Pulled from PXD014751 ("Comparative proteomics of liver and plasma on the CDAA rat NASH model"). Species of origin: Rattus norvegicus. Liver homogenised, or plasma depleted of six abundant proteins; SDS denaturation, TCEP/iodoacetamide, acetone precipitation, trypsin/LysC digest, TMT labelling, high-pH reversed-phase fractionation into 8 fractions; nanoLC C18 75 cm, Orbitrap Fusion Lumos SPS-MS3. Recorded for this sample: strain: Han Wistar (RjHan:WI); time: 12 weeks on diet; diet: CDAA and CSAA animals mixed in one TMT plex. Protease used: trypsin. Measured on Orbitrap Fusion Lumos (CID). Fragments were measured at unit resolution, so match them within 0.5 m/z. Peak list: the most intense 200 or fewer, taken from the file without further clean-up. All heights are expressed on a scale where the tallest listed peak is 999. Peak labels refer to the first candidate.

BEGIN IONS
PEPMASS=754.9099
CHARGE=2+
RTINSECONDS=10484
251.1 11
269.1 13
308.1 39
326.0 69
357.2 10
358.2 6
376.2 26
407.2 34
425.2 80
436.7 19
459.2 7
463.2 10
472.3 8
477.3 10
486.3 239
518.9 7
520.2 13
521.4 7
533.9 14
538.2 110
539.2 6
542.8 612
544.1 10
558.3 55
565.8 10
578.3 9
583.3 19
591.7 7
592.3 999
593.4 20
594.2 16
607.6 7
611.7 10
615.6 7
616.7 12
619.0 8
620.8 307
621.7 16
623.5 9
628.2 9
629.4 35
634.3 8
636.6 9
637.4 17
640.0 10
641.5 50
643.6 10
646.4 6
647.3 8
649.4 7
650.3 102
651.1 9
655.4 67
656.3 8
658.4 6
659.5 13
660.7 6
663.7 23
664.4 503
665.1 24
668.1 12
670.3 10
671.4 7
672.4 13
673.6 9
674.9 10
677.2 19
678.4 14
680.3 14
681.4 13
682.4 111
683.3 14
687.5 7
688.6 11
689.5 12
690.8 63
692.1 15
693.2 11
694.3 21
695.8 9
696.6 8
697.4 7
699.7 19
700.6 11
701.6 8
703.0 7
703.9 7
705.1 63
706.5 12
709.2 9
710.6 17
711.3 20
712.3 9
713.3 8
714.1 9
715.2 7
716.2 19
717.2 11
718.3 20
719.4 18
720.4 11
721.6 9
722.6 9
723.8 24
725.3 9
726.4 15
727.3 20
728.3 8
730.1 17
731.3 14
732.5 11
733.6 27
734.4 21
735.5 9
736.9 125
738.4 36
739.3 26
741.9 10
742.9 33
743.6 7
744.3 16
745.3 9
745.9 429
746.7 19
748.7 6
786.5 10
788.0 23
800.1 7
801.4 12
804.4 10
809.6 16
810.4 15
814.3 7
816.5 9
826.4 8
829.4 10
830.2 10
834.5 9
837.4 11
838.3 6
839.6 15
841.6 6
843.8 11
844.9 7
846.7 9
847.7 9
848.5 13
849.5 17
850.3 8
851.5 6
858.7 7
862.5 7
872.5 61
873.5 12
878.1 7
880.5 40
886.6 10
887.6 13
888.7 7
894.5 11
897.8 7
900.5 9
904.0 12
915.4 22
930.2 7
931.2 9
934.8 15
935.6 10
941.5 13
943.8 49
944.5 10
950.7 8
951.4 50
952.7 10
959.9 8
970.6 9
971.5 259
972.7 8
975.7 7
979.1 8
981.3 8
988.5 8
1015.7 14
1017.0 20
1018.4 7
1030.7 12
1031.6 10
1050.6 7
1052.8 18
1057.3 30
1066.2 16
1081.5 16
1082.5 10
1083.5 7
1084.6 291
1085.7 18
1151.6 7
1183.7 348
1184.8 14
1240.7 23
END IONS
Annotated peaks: 326.0 = y3, 425.2 = y4, 538.2 = y5, 880.5 = y8, 951.4 = y9, 558.3 = b3, 629.4 = b4, 872.5 = b6, 971.5 = b7, 1084.6 = b8, 1183.7 = b9, 1240.7 = b10, 308.1 = y3-H2O, 407.2 = y4-H2O, 727.3 = b5-NH3, 745.9 = precursor-H2O++, 539.2 = y5 iso1, 728.3 = b5-NH3 iso1, 873.5 = b6 iso1, 972.7 = b7 iso1, 1085.7 = b8 iso1, 1184.8 = b9 iso1
Candidate: [TMT6plex]-QTVADQVLVGSY
Confidence: 0.99
Formula: C64[13C]4H110N15[15N]O22
Share of listed intensity explained: 28%
Bonds covered: 7 of 11
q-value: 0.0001
Source protein: Eukaryotic translation initiation factor 6 (Eif6, Q3KRD8)
Organism: Rattus norvegicus
Stretches of unproven order: Q1-V3, D5-Q6, S11-Y12